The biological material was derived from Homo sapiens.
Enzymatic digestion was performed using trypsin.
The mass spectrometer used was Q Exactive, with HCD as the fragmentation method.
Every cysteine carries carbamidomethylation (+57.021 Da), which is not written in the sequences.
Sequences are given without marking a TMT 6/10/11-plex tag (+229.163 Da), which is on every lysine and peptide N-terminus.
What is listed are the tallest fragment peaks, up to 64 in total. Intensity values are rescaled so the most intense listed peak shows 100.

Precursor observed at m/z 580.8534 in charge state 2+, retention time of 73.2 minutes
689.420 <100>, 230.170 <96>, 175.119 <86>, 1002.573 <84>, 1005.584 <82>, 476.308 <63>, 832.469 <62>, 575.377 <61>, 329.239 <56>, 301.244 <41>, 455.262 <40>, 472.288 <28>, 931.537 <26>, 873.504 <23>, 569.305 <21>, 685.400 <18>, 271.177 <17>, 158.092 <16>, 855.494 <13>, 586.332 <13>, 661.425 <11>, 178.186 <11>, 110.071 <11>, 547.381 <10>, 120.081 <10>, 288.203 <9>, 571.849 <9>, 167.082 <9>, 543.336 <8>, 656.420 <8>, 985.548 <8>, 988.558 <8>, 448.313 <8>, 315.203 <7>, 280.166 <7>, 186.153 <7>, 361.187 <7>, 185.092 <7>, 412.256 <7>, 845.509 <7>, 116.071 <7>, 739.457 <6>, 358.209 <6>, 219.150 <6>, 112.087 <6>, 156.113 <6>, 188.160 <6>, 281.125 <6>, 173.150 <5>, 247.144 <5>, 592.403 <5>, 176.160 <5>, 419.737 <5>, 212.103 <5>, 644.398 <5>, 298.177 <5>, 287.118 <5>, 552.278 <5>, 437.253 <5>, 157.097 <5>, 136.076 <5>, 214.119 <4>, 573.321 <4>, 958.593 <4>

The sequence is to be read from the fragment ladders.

With a charge of 2+, the precursor at m/z 580.8534 amounts to 1159.692 Da as a neutral molecule.

The y series goes from the C-terminus, and its starting value is water plus a proton (19.018):
y1 175.119: +156.101 = R
y2 288.203: +113.084 = L/I
y4 472.288: +184.085 = a mass that would fit P + S
y5 586.332: +114.044 = N
y6 685.400: +99.068 = V
y7 832.469: +147.069 = F
From the last y ion to the whole peptide (MH+): 328.23 = V with the terminal +229.16

b ladder from the N-terminus, baseline proton = 1.007:
b1 329.239: +328.232 = V with the terminal +229.16
b2 476.308: +147.069 = F
b3 575.377: +99.069 = V
b4 689.420: +114.043 = N
b6 873.504: +184.084 = a mass that would fit P + S
Difference between MH+ less water and the last b ion: 269.18 = a mass that would fit L/I + R

These singly charged ions give only part of the sequence: VFVN(184.084 Da)LR. L stands for leucine or isoleucine, which have the same mass.

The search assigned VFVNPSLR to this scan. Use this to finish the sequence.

184.084 Da is PS, whose residues add up to 184.085.
Total: 1159.692 Da calculated, 1159.692 Da from the precursor.

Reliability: 99%
What each peak is: 112.087: immonium R-NH3, 120.081: immonium F, 157.097: int PS-CO, 158.092: y1-NH3, 167.082: int PS-H2O, 175.119: y1, 185.092: int PS, 212.103: int NP, 214.119: int VN, 219.150: int FV-CO, 230.170: tag ion, 247.144: int FV, 271.177: y2-NH3, 280.166: int PSL-H2O, 288.203: y2, 298.177: int PSL, 301.244: a1, 329.239: b1, 358.209: y3-NH3, 361.187: int FVN, 448.313: a2, 455.262: y4-NH3, 472.288: y4, 476.308: b2, 547.381: a3, 569.305: y5-NH3, 571.849: p-H2O++, 575.377: b3, 586.332: y5, 661.425: a4, 685.400: y6, 689.420: b4, 832.469: y7, 845.509: a6, 855.494: b6-H2O, 873.504: b6